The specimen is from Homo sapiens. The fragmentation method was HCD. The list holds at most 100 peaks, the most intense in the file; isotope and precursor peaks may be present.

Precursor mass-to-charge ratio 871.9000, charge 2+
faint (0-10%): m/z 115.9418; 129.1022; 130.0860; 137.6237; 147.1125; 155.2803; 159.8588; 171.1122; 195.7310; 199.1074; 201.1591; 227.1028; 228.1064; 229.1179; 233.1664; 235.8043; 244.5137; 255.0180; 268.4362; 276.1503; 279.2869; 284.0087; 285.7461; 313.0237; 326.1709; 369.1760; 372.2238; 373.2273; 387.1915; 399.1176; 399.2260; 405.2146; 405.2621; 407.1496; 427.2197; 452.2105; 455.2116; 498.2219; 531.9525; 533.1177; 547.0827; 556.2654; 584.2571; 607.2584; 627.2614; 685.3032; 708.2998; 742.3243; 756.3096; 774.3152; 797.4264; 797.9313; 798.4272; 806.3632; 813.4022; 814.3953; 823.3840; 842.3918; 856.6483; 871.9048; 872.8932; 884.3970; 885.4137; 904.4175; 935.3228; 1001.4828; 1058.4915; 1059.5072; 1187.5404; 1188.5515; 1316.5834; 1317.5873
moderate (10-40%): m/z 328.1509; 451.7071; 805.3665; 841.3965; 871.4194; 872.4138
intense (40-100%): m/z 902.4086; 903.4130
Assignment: TPEVEEGVPPTSDEEK
Chance of being right: 99%
Other contenders: none found
PTMs: none | Formula: C73H115N17O32 | Calculated monoisotopic mass: 1741.7894 Da | Mass error: -2.3 ppm | Intensity explained: 75% | Protein match: Small muscular protein (SMPX, Q9UHP9) | Protein positions: 39-54 | Organism: Homo sapiens | Observed mass: 1741.785 Da
What each peak is: {"902.4086": "y8", "903.4130": "y8 iso1", "841.3965": "b8", "805.3665": "y7", "328.1509": "b3", "451.7071": "y8 2+", "498.2219": "internal PPTSD", "1058.4915": "y10", "1316.5834": "y12", "427.2197": "b4", "884.3970": "y8-H2O", "904.4175": "y8 iso2", "227.1028": "internal PE", "742.3243": "b7", "326.1709": "internal PEV", "1187.5404": "y11", "813.4022": "a8", "199.1074": "b2", "823.3840": "b8-H2O", "871.9048": "parent 2+", "556.2654": "b5", "452.2105": "y8 2+ iso1", "455.2116": "internal PEVE", "627.2614": "internal PPTSDE", "1188.5515": "y11 iso1", "607.2584": "y5", "129.1022": "y1-H2O", "806.3632": "y7 iso1", "584.2571": "internal PEVEE", "1317.5873": "y12 iso1", "685.3032": "b6", "1001.4828": "y9", "708.2998": "y6", "399.2260": "a4", "387.1915": "y3-H2O", "171.1122": "a2", "276.1503": "y2", "229.1179": "internal EV", "228.1064": "internal PE iso1", "147.1125": "y1", "130.0860": "y1-NH3"}